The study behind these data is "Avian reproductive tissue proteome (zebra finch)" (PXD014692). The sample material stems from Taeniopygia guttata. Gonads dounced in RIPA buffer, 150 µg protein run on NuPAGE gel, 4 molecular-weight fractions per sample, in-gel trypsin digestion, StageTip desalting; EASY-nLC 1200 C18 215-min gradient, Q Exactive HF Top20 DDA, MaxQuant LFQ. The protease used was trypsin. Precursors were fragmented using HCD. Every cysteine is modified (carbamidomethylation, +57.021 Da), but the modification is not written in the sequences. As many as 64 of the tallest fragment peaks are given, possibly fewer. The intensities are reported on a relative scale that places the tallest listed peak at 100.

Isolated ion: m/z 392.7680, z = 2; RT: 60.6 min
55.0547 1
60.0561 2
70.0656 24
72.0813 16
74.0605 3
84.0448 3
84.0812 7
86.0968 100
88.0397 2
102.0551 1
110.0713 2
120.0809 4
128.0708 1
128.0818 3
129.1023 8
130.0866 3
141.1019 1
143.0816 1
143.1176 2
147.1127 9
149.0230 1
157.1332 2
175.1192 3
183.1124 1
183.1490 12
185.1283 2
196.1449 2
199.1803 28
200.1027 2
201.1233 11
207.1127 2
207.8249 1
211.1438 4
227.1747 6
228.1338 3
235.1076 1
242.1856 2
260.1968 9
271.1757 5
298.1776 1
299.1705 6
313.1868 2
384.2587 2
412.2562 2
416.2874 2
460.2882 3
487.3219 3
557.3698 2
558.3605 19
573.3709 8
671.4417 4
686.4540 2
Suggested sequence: LLAAGVLK
Estimated confidence: 99%
Chemical formula: C37H69N9O9; Calculated monoisotopic mass: 783.5218 Da; Error: -0.5 ppm; Bond coverage: 6 of 7; Species: Taeniopygia guttata; Order not fixed by the main ion series: G5-V6
Annotation: 72.0813 [imm(V)] | 84.0812 [imm(K-NH3)] | 86.0968 [imm(L/I)] | 129.1023 [y1-H2O] | 130.0866 [y1-NH3] | 143.0816 [internal-AA] | 147.1127 [y1] | 157.1332 [internal-LA-CO] | 185.1283 [internal-LA] | 199.1803 [a2] | 200.1027 [internal-AAG] | 227.1747 [b2] | 228.1338 [internal-AGV] | 242.1856 [y2-H2O] | 260.1968 [y2] | 271.1757 [y6-NH3 2+] | 299.1705 [internal-AAGV] | 313.1868 [internal-LAAG] | 384.2587 [parent-NH3 2+] | 416.2874 [y4] | 487.3219 [y5] | 558.3605 [y6] | 671.4417 [y7]